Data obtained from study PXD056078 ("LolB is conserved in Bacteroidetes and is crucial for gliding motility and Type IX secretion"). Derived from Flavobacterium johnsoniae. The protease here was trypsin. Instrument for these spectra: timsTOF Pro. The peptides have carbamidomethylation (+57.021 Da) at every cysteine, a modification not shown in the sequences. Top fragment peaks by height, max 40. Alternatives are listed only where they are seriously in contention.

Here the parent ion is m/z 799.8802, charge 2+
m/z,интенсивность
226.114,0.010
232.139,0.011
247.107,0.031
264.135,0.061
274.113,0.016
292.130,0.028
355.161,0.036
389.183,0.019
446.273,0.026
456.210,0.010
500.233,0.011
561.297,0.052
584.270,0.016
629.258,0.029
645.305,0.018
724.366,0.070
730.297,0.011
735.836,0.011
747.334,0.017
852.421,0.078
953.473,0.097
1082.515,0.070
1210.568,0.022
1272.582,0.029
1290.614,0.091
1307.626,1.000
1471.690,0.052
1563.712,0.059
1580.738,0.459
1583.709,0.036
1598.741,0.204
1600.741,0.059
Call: QYPQETQYDLTGR, probability 99%
Modifications: none | Formula: C69H103N19O25 | Theoretical neutral mass: 1597.7372 Da | Intensity explained: 72% | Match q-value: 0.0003 | From protein: RagB/SusD domain protein (Fjoh_0404, A5FMX2) | Residues: 73-85 | Precursor neutral mass: 1597.746 Da
Peaks accounted for: y2+ (232.139), a2+ (264.135), b2+ (292.130), PQE internal (355.161), b3+ (389.183), y4+ (446.273), PQET internal (456.210), y5+ (561.297), PQETQ internal (584.270), b5-NH3+ (629.258), y11-H2O++ (645.305), y6+ (724.366), b6-NH3+ (730.297), b6+ (747.334), y7+ (852.421), y8+ (953.473), y9+ (1082.515), y10+ (1210.568), y11-NH3+ (1290.614), y11+ (1307.626), parent+ (1598.741)